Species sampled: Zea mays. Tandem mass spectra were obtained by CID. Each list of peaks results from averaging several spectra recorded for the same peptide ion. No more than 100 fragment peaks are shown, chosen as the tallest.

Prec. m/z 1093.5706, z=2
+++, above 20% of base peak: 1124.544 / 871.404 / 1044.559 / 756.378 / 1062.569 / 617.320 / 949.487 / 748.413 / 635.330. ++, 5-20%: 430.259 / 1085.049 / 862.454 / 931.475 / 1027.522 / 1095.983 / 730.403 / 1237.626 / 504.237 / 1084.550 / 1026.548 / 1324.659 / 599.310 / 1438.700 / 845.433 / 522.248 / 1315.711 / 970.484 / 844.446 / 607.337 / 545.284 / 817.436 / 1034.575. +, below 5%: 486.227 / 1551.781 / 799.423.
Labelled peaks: 430.259 y4, 545.284 y5 +D, 756.378 y7 +PN, 871.404 y8 +D, 1124.544 y11 +PGV, 1237.626 y12 +L, 1324.659 y13 +S, 1438.700 y14 +N, 1551.781 y15 +L, 522.248 b5, 635.330 b6 +I, 748.413 b7 +L, 862.454 b8 +N, 949.487 b9 +S, 1062.569 b10 +L, 1315.711 b13 +PGV, 504.237 b5-H2O, 617.320 b6-H2O, 730.403 b7-H2O, 844.446 b8-H2O, 845.433 b8-NH3, 931.475 b9-H2O, 1044.559 b10-H2O, 607.337 a6, 1034.575 a10, 1084.550 p-H2O++, 1085.049 p-NH3++
Suggested sequence: TFVSSILNSLPGVDPNDPSVK
P(correct): 0.99
Chemical formula: C97H156N24O33
Theoretical neutral mass: 2185.1267 Da